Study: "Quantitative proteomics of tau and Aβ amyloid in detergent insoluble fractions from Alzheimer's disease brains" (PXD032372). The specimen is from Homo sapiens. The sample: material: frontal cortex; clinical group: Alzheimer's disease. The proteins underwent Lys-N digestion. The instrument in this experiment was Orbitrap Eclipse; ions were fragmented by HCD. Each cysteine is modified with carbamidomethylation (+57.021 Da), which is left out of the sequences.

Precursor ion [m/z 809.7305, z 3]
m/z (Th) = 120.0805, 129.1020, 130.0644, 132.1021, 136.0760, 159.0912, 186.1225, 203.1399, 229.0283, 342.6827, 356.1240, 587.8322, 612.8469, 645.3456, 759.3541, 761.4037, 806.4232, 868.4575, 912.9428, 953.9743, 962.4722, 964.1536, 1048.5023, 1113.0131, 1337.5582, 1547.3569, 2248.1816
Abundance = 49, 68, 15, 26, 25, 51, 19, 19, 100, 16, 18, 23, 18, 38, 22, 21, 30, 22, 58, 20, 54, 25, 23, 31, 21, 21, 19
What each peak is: 132.10 y1 +L, 203.14 y2 +A, 587.83 b11++, 645.35 b12++ +D, 912.94 b16++, 962.47 b17++ +V, 1113.01 b19++ +WD, 120.08 immonium F, 136.08 immonium Y, 159.09 immonium W
Proposed peptide: KSGRLLLAGYDDFNCNVWDAL (90%)
Calculated monoisotopic mass: 2426.1689 Da
Intensity explained: 44%
Bonds covered: 6 of 20
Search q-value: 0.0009
Precursor neutral mass: 2426.170 Da